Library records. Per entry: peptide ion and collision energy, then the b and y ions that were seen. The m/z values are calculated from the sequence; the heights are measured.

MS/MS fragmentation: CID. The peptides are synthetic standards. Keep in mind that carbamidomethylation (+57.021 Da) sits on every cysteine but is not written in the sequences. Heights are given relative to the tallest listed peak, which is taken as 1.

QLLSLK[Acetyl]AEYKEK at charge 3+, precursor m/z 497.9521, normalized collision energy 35
1) pk 147.113 0.01 y1
2) pk 242.150 0.03 b2
3) pk 276.155 0.01 y2
4) pk 284.160 0.05 y4++
5) pk 348.682 0.02 y5++
6) pk 355.234 0.01 b3
7) pk 384.200 0.09 y6++
8) pk 398.750 0.01 b7++
9) pk 404.250 0.01 y3
10) pk 469.253 0.36 y7++
11) pk 525.795 0.30 y8++
12) pk 555.350 0.01 b5
13) pk 567.314 0.06 y4
14) pk 569.311 1.00 y9++
15) pk 625.853 0.59 y10++
16) pk 673.372 0.10 b11++
17) pk 682.395 0.03 y11++
18) pk 696.356 0.08 y5
19) pk 767.393 0.14 y6

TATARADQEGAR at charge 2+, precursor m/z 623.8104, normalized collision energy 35
1) pk 246.156 0.02 y2
2) pk 274.140 0.02 b3
3) pk 303.178 0.24 y3
4) pk 432.220 0.06 y4
5) pk 451.726 0.02 y8++
6) pk 487.244 0.02 y9++
7) pk 501.278 0.08 b5
8) pk 537.768 0.04 y10++
9) pk 560.279 0.86 y5
10) pk 572.315 0.05 b6
11) pk 573.286 0.06 y11++
12) pk 675.306 0.09 y6
13) pk 687.342 1.00 b7
14) pk 746.343 0.24 y7
15) pk 815.401 0.06 b8
16) pk 944.443 0.35 b9
17) pk 1001.465 0.04 b10
18) pk 1072.502 0.15 b11

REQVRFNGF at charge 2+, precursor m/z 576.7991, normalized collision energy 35
1) pk 223.108 0.25 y2
2) pk 286.151 0.33 b2
3) pk 335.193 0.67 b5++
4) pk 337.151 0.08 y3
5) pk 408.727 0.33 b6++
6) pk 414.210 0.42 b3
7) pk 465.749 0.92 b7++
8) pk 484.219 0.08 y4
9) pk 494.260 0.83 b8++
10) pk 513.278 1.00 b4
11) pk 640.320 0.17 y5
12) pk 669.379 0.17 b5
13) pk 739.389 0.33 y6
14) pk 816.448 0.17 b6
15) pk 867.447 0.75 y7
16) pk 996.490 0.75 y8

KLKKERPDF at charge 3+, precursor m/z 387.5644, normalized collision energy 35
1) pk 166.086 0.22 y1
2) pk 314.213 0.04 b5++
3) pk 370.281 0.15 b3
4) pk 378.166 0.11 y3
5) pk 396.206 0.07 y6++
6) pk 460.253 0.11 y7++
7) pk 498.376 1.00 b4
8) pk 516.795 0.93 y8++
9) pk 534.267 0.04 y4
10) pk 663.310 0.07 y5

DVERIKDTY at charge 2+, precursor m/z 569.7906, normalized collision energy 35
1) pk 182.081 0.14 y1
2) pk 215.103 0.12 b2
3) pk 283.129 0.51 y2
4) pk 320.171 0.01 y5++
5) pk 344.145 0.02 b3
6) pk 371.216 0.06 b6++
7) pk 398.156 0.24 y3
8) pk 428.730 0.09 b7++
9) pk 462.743 0.24 y7++
10) pk 479.254 0.83 b8++
11) pk 500.246 0.23 b4
12) pk 512.277 1.00 y8++
13) pk 526.251 0.19 y4
14) pk 613.330 0.21 b5
15) pk 639.335 0.08 y5
16) pk 741.425 0.51 b6
17) pk 795.436 0.08 y6
18) pk 856.452 0.38 b7
19) pk 924.479 0.08 y7
20) pk 957.500 0.01 b8

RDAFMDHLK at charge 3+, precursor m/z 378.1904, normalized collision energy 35
1) pk 130.602 0.05 y2++
2) pk 147.113 0.06 y1
3) pk 199.132 0.17 y3++
4) pk 245.624 0.02 b4++
5) pk 256.645 0.07 y4++
6) pk 260.197 0.12 y2
7) pk 272.135 0.16 b2
8) pk 322.165 0.25 y5++
9) pk 343.172 0.76 b3
10) pk 368.658 0.03 b6++
11) pk 395.699 0.07 y6++
12) pk 397.256 0.16 y3
13) pk 431.218 0.12 y7++
14) pk 437.187 0.38 b7++
15) pk 490.241 1.00 b4
16) pk 493.729 0.29 b8++
17) pk 512.283 0.70 y4
18) pk 621.281 0.06 b5
19) pk 643.323 0.42 y5
20) pk 736.308 0.11 b6
21) pk 790.392 0.01 y6
22) pk 873.367 0.02 b7

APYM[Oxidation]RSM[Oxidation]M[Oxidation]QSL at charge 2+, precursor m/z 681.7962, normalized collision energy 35
1) pk 219.134 0.04 y2
2) pk 318.152 0.03 b5++
3) pk 332.160 0.11 b3
4) pk 347.193 0.04 y3
5) pk 361.668 0.02 b6++
6) pk 435.186 0.03 b7++
7) pk 479.196 0.18 b4
8) pk 494.228 0.08 y4
9) pk 508.704 0.08 b8++
10) pk 516.220 0.08 y8++
11) pk 572.733 0.81 b9++
12) pk 597.751 0.52 y9++
13) pk 616.249 0.83 b10++
14) pk 635.297 0.30 b5
15) pk 641.263 1.00 y5
16) pk 646.278 0.57 y10++
17) pk 722.329 0.09 b6
18) pk 728.295 0.13 y6
19) pk 869.364 0.39 b7
20) pk 884.396 0.24 y7
21) pk 1016.400 0.16 b8
22) pk 1031.432 0.19 y8
23) pk 1144.458 0.05 b9
24) pk 1194.495 0.21 y9

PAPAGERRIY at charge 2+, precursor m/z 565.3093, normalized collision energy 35
1) pk 169.097 0.12 b2
2) pk 182.081 0.13 y1
3) pk 266.150 0.03 b3
4) pk 295.165 0.03 y2
5) pk 337.187 0.09 b4
6) pk 340.180 0.01 b7++
7) pk 368.709 0.07 y5++
8) pk 394.208 0.03 b5
9) pk 397.219 0.04 y6++
10) pk 418.230 0.52 b8++
11) pk 432.738 0.03 y7++
12) pk 451.266 0.28 y3
13) pk 474.772 0.87 b9++
14) pk 481.264 1.00 y8++
15) pk 516.783 0.32 y9++
16) pk 523.251 0.53 b6
17) pk 607.367 0.98 y4
18) pk 679.352 0.09 b7
19) pk 736.410 0.02 y5
20) pk 793.432 0.05 y6
21) pk 835.453 0.02 b8
22) pk 864.469 0.04 y7
23) pk 948.537 0.09 b9
24) pk 961.521 0.10 y8
25) pk 1032.558 0.02 y9

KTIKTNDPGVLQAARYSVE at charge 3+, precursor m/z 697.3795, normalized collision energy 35
1) pk 247.129 0.04 y2
2) pk 334.161 0.01 y3
3) pk 343.234 0.01 b3
4) pk 401.227 0.06 b7++
5) pk 462.233 0.01 y8++
6) pk 471.329 0.01 b4
7) pk 478.264 0.01 b9++
8) pk 497.224 0.06 y4
9) pk 518.775 0.04 y9++
10) pk 527.798 0.09 b10++
11) pk 568.309 0.02 y10++
12) pk 572.377 0.02 b5
13) pk 584.340 0.12 b11++
14) pk 596.820 0.02 y11++
15) pk 645.346 0.23 y12++
16) pk 648.370 0.30 b12++
17) pk 653.325 0.07 y5
18) pk 683.888 0.08 b13++
19) pk 686.420 0.01 b6
20) pk 719.407 0.09 b14++
21) pk 724.362 0.16 y6
22) pk 759.881 0.01 y14++
23) pk 795.400 0.16 y7
24) pk 797.457 0.30 b15++
25) pk 801.446 0.18 b7
26) pk 878.989 0.20 b16++
27) pk 898.499 0.01 b8
28) pk 922.505 0.59 b17++
29) pk 923.458 0.37 y8
30) pk 955.521 0.02 b9
31) pk 972.039 1.00 b18++
32) pk 981.518 0.12 y18++
33) pk 1036.542 0.08 y9
34) pk 1054.589 0.06 b10
35) pk 1167.673 0.02 b11
36) pk 1289.685 0.02 y12

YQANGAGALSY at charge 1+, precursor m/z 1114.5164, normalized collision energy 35
1) pk 382.197 0.05 y3
2) pk 453.234 0.02 y4
3) pk 477.209 0.03 b4
4) pk 510.256 0.12 y5
5) pk 534.231 0.03 b5
6) pk 581.293 0.05 y6
7) pk 605.268 0.17 b6
8) pk 638.314 0.21 y7
9) pk 662.289 0.06 b7
10) pk 733.326 0.19 b8
11) pk 752.357 0.26 y8
12) pk 823.394 0.36 y9
13) pk 846.410 0.56 b9
14) pk 933.442 1.00 b10
15) pk 951.453 0.10 y10

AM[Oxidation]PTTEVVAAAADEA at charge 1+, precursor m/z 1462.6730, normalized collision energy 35
1) pk 647.271 0.02 b6
2) pk 717.341 0.02 y8
3) pk 746.339 0.06 b7
4) pk 845.407 0.16 b8
5) pk 916.444 0.24 b9
6) pk 945.452 0.05 y10
7) pk 987.482 0.43 b10
8) pk 1046.500 0.01 y11
9) pk 1058.519 0.41 b11
10) pk 1129.556 0.02 b12
11) pk 1244.583 0.19 b13
12) pk 1373.625 1.00 b14
13) pk 1391.636 0.02 y14

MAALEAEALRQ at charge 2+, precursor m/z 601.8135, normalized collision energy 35
1) pk 203.085 0.02 b2
2) pk 274.122 0.13 b3
3) pk 303.178 0.32 y2
4) pk 387.206 0.08 b4
5) pk 416.262 0.18 y3
6) pk 465.256 0.03 y8++
7) pk 487.299 0.22 y4
8) pk 500.775 0.04 y9++
9) pk 516.249 0.16 b5
10) pk 528.779 0.97 b10++
11) pk 536.293 0.03 y10++
12) pk 587.286 0.19 b6
13) pk 616.341 0.20 y5
14) pk 687.378 0.34 y6
15) pk 716.328 0.13 b7
16) pk 787.365 0.17 b8
17) pk 816.421 0.32 y7
18) pk 900.450 0.38 b9
19) pk 929.505 0.12 y8
20) pk 1000.542 0.09 y9
21) pk 1056.551 1.00 b10
22) pk 1071.579 0.02 y10

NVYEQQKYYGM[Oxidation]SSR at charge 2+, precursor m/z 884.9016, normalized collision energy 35
1) pk 262.151 0.01 y2
2) pk 349.183 0.07 y3
3) pk 377.182 0.12 b3
4) pk 440.187 0.01 y7++
5) pk 445.722 0.02 b7++
6) pk 496.218 0.04 y4
7) pk 506.225 0.08 b4
8) pk 527.254 0.02 b8++
9) pk 553.240 0.28 y5
10) pk 568.264 0.03 y9++
11) pk 608.785 0.02 b9++
12) pk 632.293 0.05 y10++
13) pk 634.283 0.11 b5
14) pk 696.814 0.08 y11++
15) pk 710.814 0.05 b11++
16) pk 716.303 0.55 y6
17) pk 754.330 0.29 b12++
18) pk 762.342 0.22 b6
19) pk 778.346 1.00 y12++
20) pk 797.846 0.07 b13++
21) pk 827.880 0.19 y13++
22) pk 879.367 0.19 y7
23) pk 890.437 0.03 b7
24) pk 1007.461 0.35 y8
25) pk 1053.500 0.27 b8
26) pk 1135.520 0.26 y9
27) pk 1216.563 0.19 b9
28) pk 1263.579 0.23 y10
29) pk 1273.585 0.03 b10
30) pk 1392.621 0.13 y11
31) pk 1420.620 0.02 b11
32) pk 1507.652 0.03 b12
33) pk 1555.685 0.09 y12
34) pk 1594.684 0.03 b13

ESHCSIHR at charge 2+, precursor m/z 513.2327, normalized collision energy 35
1) pk 175.119 0.18 y1
2) pk 257.589 0.02 b4++
3) pk 312.178 0.20 y2
4) pk 336.666 0.12 y5++
5) pk 354.141 0.07 b3
6) pk 357.647 0.01 b6++
7) pk 405.195 1.00 y6++
8) pk 425.262 0.08 y3
9) pk 426.177 0.05 b7++
10) pk 448.711 0.46 y7++
11) pk 514.171 0.02 b4
12) pk 601.203 0.03 b5
13) pk 672.325 0.33 y5
14) pk 714.288 0.05 b6
15) pk 809.384 0.05 y6
16) pk 851.346 0.12 b7
17) pk 896.416 0.02 y7